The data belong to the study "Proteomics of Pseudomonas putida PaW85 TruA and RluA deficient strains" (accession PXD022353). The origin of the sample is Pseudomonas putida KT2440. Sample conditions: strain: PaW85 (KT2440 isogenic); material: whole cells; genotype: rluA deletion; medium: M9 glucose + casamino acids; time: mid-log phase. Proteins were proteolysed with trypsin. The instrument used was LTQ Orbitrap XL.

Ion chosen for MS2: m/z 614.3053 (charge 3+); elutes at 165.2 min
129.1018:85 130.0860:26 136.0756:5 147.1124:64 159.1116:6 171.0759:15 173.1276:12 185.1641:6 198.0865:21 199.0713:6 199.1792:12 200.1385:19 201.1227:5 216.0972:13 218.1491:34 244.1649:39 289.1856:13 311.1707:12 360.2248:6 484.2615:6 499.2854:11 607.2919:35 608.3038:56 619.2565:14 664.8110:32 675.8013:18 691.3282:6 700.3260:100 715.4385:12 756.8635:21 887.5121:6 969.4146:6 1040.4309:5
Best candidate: QSLIADMDDHELLAAAK
Chance of being right: 0.50
Competing matches: QSLIADMDDHEILAAAK (prob. 0.50)
Mass alone cannot separate the I and L versions.
Interpreted peaks under the best match: y1 at 147.11, y2 at 218.15, y3 at 289.19, y4 at 360.22, y7 at 715.44, y9++ at 484.26, y11++ at 607.29, y12++ at 664.81, y13++ at 700.33, y14++ at 756.86, b2 at 216.10, y1-H2O at 129.10, y1-NH3 at 130.09, y2-H2O at 200.14, y2-NH3 at 201.12, y13-H2O++ at 691.33, b2-H2O at 198.09, b2-NH3 at 199.07, b3-H2O at 311.17, b11-H2O++ at 619.26, b12-H2O++ at 675.80, precursor-H2O+++ at 608.30